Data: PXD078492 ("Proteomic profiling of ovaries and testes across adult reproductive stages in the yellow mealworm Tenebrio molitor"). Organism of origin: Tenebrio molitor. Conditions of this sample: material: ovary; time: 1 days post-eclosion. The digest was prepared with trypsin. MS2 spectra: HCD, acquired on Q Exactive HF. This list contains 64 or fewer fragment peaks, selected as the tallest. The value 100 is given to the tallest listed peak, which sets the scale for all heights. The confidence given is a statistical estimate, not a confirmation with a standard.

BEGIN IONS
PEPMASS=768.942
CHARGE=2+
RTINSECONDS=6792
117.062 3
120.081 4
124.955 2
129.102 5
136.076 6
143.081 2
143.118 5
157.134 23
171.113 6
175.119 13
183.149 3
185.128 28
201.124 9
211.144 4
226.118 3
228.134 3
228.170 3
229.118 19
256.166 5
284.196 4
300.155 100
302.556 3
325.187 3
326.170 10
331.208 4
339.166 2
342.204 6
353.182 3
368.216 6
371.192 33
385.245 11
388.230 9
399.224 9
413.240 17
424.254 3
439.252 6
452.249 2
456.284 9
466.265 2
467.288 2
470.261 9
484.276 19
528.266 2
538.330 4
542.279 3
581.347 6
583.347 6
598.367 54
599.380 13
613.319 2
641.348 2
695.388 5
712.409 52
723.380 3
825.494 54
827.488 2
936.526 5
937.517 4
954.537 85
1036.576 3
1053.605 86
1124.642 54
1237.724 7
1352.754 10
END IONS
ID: ALDLAVELNPLGGVR [secure]
Modifications: none | From protein: Peroxiredoxin-5 (GEV33_002862, A0A8J6HSB9) | Residues: 107-121 | Organism: Tenebrio molitor
Peak annotations: y1 +R at 175.119; y3 +GV at 331.208; y4 +G at 388.230; y6 +PL at 598.367; y7 +N at 712.409; y8 +L at 825.494; y9 +E at 954.537; y10 +V at 1053.605; y11 +A at 1124.642; y12 +L at 1237.724; y13 +D at 1352.754; b2 +AL at 185.128; b3 +D at 300.155; b4 +L at 413.240; b5 +A at 484.276; b6 +V at 583.347; b10 at 1036.576; y7-NH3 at 695.388; y9-H2O at 936.526; y9-NH3 at 937.517; b5-H2O at 466.265; a2 at 157.134; a4 at 385.245; a5 at 456.284; int. AV-CO at 143.118; int. AV at 171.113; int. PL-CO at 183.149; int. LD-CO at 201.124; int. PL at 211.144; int. LN at 228.134; int. LD at 229.118; int. LAV at 284.196; int. LNP at 325.187; int. LDL at 342.204; int. DLAV at 399.224; int. PLGGV at 424.254